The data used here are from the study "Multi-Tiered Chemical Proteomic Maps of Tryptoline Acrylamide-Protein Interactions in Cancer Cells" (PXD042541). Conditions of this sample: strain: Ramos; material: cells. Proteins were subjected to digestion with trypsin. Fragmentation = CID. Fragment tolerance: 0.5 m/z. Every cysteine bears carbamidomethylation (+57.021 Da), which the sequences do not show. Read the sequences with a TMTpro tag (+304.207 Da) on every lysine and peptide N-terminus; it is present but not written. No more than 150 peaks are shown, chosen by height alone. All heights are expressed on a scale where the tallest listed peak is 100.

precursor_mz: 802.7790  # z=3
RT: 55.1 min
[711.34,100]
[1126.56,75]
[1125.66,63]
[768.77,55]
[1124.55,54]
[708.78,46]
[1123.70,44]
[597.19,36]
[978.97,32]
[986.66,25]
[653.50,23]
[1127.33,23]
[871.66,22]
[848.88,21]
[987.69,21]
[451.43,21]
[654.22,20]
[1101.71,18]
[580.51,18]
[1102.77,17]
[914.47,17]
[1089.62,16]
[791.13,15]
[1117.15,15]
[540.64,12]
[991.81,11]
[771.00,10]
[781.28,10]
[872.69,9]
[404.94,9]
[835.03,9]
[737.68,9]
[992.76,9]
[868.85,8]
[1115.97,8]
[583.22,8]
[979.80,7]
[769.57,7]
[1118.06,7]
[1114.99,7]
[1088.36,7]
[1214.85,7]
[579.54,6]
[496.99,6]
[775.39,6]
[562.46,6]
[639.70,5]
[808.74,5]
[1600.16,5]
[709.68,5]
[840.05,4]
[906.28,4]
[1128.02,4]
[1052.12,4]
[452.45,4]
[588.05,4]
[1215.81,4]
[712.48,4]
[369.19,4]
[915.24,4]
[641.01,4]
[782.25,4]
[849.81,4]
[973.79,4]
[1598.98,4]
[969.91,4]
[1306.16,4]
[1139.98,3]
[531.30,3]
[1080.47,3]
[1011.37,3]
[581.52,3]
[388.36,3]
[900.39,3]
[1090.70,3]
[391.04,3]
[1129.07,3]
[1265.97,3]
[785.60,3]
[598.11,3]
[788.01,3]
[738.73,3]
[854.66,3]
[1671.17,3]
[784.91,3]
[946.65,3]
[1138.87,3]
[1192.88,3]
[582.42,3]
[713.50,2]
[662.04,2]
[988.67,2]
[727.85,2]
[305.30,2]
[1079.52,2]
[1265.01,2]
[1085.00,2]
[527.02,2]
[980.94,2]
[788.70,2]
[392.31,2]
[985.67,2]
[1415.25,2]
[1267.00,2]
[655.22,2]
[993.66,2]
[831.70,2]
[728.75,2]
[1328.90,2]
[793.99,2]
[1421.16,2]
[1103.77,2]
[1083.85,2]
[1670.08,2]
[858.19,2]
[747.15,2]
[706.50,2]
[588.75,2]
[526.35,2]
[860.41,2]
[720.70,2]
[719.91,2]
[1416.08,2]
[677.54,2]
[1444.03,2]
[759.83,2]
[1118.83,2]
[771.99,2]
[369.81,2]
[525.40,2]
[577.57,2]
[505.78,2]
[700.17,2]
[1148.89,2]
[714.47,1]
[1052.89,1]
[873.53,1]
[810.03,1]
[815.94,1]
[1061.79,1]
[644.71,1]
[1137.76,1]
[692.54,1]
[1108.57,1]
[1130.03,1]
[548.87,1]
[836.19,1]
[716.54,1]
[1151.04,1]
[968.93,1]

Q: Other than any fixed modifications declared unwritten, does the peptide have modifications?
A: No modifications to list.

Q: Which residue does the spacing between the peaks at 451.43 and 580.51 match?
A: Delta = 129.08; match: glutamate (E) (residue mass 129.04).

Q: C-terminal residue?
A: Lysine (K).

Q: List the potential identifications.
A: KAPSSLIDDCMEK
Confidence: very strong

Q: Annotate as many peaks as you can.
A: b2^2+ (404.94), y1 (451.43), y1 M+1 (452.45), b5^2+ (540.64), y2-H2O (562.46), y2 (580.51), y2 M+1 (581.52), b6^2+ (597.19), b7^2+ (653.50), b8^2+ or y3 (711.34), b1 (737.68), b1 M+1 (738.73), b9^2+ (768.77), y11-H2O^2+ (791.13), b2 (808.74), b10^2+ (848.88), y4 (871.66), y4 M+1 (872.69), b11^2+ (914.47), b12^2+ (978.97), y5 (986.66), y6 (1101.71), b6 (1192.88), y7 (1214.85), y7 M+1 (1215.81), b7 (1306.16), y11 (1598.98)

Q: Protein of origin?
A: TBC1 domain family member 4 (TBC1D4, O60343), residues 216 to 228.

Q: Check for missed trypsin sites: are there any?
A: The count is 1, after K1.